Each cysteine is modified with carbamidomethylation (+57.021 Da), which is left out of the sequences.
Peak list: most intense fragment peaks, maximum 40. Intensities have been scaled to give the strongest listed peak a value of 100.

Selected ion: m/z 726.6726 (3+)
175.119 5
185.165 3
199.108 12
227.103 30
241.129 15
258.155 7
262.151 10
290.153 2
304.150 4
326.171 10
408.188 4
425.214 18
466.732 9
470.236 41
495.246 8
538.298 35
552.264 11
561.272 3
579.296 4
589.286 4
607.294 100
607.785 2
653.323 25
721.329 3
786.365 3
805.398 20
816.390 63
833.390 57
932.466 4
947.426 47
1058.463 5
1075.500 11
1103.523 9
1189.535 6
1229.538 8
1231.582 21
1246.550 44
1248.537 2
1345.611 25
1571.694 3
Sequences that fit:
* TRPDHPEVGNQMYDLYSR [99%]
Modifications: none | Calculated mass: 2176.9960 Da | Precursor error: -0.0 ppm | Explained intensity: 97% | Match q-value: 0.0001 | Order not fixed by the main ion series: T1-R2, P3-D4, P6-E7
Peaks accounted for:
* 607.294 = b(5)
* 816.390 = y(6)
* 833.390 = b(7)
* 947.426 = y(7)
* 1246.550 = y(10)
* 470.236 = b(4)
* 538.298 = y(4)
* 227.103 = int PE
* 1345.611 = y(11)
* 653.323 = y(5)
* 1231.582 = b(11)
* 805.398 = a(7)
* 425.214 = y(3)
* 241.129 = b(2)-NH3
* 199.108 = int PE-CO
* 1075.500 = y(8)
* 552.264 = b(10)(2+)
* 326.171 = int PEV
* 262.151 = y(2)
* 466.732 = b(8)(2+)
* 1103.523 = b(10)
* 495.246 = b(9)(2+)
* 1229.538 = y(10)-NH3
* 258.155 = b(2)
* 1189.535 = y(9)
* 1058.463 = y(8)-NH3
* 175.119 = y(1)
* 579.296 = a(5)
* 304.150 = b(5)(2+)
* 589.286 = b(5)-H2O
* 932.466 = b(8)
* 408.188 = y(3)-NH3
* 786.365 = y(13)(2+)
* 607.785 = b(11)-NH3(2+)

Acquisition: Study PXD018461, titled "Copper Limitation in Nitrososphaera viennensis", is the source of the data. Species sampled: Nitrososphaera viennensis EN76. Sample conditions: strain: EN76; material: cells; treatment: copper limitation (TETA chelator); time: 13 days; extract: TRIzol protein extract. The peptides come from proteins digested with trypsin. Acquisition was done on Q Exactive Plus. Fragment m/z values are singly charged equivalents where a charge could be assigned, and as recorded otherwise.